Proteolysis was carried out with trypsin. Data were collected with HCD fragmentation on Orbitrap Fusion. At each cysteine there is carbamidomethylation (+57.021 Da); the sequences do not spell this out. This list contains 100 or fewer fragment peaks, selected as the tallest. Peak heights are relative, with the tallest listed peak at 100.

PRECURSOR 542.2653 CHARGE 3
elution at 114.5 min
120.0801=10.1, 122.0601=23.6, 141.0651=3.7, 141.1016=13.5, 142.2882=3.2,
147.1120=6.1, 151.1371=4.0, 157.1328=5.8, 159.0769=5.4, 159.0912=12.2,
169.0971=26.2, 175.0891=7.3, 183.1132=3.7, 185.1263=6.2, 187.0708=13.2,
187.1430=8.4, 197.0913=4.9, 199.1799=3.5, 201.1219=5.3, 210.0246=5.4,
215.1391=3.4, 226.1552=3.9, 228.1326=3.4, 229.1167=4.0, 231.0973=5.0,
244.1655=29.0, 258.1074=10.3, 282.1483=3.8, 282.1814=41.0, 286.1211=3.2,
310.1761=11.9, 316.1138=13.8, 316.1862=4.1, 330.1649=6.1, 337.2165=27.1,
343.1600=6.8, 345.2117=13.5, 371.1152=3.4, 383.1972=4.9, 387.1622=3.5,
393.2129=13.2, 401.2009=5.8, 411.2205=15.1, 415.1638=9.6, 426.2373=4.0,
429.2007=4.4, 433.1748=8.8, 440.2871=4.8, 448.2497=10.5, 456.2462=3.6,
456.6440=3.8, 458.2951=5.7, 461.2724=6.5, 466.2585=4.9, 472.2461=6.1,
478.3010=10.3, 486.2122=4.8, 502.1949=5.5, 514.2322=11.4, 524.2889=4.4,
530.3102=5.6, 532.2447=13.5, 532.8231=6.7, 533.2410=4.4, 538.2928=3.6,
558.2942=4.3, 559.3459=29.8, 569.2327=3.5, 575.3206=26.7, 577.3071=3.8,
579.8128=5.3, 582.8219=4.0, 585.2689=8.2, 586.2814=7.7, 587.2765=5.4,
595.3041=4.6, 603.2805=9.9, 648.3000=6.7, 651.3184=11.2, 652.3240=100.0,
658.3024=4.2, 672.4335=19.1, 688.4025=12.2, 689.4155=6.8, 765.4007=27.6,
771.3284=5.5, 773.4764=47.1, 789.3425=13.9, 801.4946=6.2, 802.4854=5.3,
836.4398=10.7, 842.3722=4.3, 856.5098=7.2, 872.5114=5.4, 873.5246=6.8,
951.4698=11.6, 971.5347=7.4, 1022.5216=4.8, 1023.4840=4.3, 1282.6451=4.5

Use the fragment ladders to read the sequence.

Given a precursor m/z of 542.2653 and a charge of 3+, the neutral mass equals 1623.774 Da.

We read the y series from the C-terminus, starting from water plus a proton (19.018):
y1 151.1371: +132.1193 = K(+4.03)
y2 337.2165: +186.0794 = W
y3 466.2585: +129.0420 = E
y4 595.3041: +129.0456 = E
y5 652.3240: +57.0199 = G
y6 765.4007: +113.0767 = L/I
y7 836.4398: +71.0391 = A
y8 951.4698: +115.0300 = D
y9 1022.5216: +71.0518 = A
Subtracting the last y ion from MH+: 602.26 = an unread stretch

b ions, from the N-terminus, starting at a proton (1.007):
b? 433.1748: +432.1675 = an unread stretch
b? 532.2447: +99.0699 = V
b? 603.2805: +71.0358 = A
b? 789.3425: +186.0620 = a mass that would fit W, or A + D, or E + G

Partial sequence: {432.1675}VAADALGEEWK[Label:2H(4)]. I and L are not distinguished.

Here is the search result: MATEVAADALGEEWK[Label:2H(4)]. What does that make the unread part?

Gap 432.1675 -> MATE (432.168)
Peptide mass: 1623.775 Da (calculated).

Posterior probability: 99%
Explained peaks: 151.14 y1+ | 159.09 immonium W | 175.09 a2+ | 258.11 AAD internal | 286.12 b3-H2O+ | 316.11 GEE internal | 330.16 TEV internal | 337.22 y2+ | 401.20 ATEV internal | 415.16 b4-H2O+ | 433.17 b4+ | 448.25 y3-H2O+ | 466.26 y3+ | 502.19 GEEW internal | 514.23 b5-H2O+ | 532.24 b5+ | 585.27 b6-H2O+ | 595.30 y4+ | 603.28 b6+ | 652.32 y5+ | 765.40 y6+ | 771.33 b8-H2O+ | 789.34 b8+ | 836.44 y7+ | 842.37 b9-H2O+ | 951.47 y8+ | 1022.52 y9+